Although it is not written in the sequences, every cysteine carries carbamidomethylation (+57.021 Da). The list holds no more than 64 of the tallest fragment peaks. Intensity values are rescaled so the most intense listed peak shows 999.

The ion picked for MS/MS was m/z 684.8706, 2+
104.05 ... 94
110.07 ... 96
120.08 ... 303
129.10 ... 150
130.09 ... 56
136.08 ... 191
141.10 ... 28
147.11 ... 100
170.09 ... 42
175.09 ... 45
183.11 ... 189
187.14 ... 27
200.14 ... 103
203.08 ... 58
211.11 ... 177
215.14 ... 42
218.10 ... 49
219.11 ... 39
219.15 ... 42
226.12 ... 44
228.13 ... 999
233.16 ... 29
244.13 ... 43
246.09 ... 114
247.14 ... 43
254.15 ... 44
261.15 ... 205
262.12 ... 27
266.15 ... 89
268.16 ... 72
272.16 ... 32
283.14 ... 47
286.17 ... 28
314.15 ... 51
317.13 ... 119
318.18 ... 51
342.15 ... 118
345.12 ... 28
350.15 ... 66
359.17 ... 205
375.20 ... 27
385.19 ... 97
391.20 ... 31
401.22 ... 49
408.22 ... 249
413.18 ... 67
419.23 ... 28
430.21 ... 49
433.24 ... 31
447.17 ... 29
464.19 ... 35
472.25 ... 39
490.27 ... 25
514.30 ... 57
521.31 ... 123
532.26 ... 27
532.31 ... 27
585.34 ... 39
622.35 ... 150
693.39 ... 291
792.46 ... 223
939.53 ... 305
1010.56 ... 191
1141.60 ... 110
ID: LNMAFVATLFNK (confident)
Mods: none; Chemical formula: C64H101N15O16S; Calculated mass: 1367.7271 Da; Error: -0.4 ppm; Matched intensity: 81%; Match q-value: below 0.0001; Protein match: Plastin-3 (LOC115568982, A0A671WPF7); Protein positions: 349-360
Assignments:
104.05 ... 94 <Imm-M>
110.07 ... 96 <unknown>
120.08 ... 303 <Imm-F>
129.10 ... 150 <y1-H2O>
130.09 ... 56 <y1-NH3>
136.08 ... 191 <unknown>
141.10 ... 28 <unknown>
147.11 ... 100 <y1>
170.09 ... 42 <unknown>
175.09 ... 45 <int MA-CO>
183.11 ... 189 <unknown>
187.14 ... 27 <int TL-CO>
200.14 ... 103 <a2>
203.08 ... 58 <int MA>
211.11 ... 177 <b2-NH3>
215.14 ... 42 <int TL>
218.10 ... 49 <int NM-CO>
219.11 ... 39 <int AF>
219.15 ... 42 <int FV-CO>
226.12 ... 44 <unknown>
228.13 ... 999 <b2>
233.16 ... 29 <unknown>
244.13 ... 43 <y2-NH3>
246.09 ... 114 <int NM>
247.14 ... 43 <int FV>
254.15 ... 44 <int VAT-H2O>
261.15 ... 205 <y2>
262.12 ... 27 <int FN>
266.15 ... 89 <unknown>
268.16 ... 72 <int ATL-H2O>
272.16 ... 32 <int VAT>
283.14 ... 47 <unknown>
286.17 ... 28 <int ATL>
314.15 ... 51 <unknown>
317.13 ... 119 <int NMA>
318.18 ... 51 <int AFV>
342.15 ... 118 <b3-NH3>
345.12 ... 28 <unknown>
350.15 ... 66 <int MAF>
359.17 ... 205 <b3>
375.20 ... 27 <int LFN>
385.19 ... 97 <unknown>
391.20 ... 31 <y3-NH3>
401.22 ... 49 <unknown>
408.22 ... 249 <y3>
413.18 ... 67 <b4-NH3>
419.23 ... 28 <int FVAT>
430.21 ... 49 <b4>
433.24 ... 31 <int ATLF>
447.17 ... 29 <unknown>
464.19 ... 35 <int NMAF>
472.25 ... 39 <unknown>
490.27 ... 25 <unknown>
514.30 ... 57 <unknown>
521.31 ... 123 <y4>
532.26 ... 27 <unknown>
532.31 ... 27 <unknown>
585.34 ... 39 <unknown>
622.35 ... 150 <y5>
693.39 ... 291 <y6>
792.46 ... 223 <y7>
939.53 ... 305 <y8>
1010.56 ... 191 <y9>
1141.60 ... 110 <y10>

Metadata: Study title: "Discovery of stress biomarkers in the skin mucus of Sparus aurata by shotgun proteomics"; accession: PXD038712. Species of origin: Sparus aurata. The sample: material: skin mucus; treatment: hypoxia. Digest: trypsin. The mass spectrometer was Q Exactive.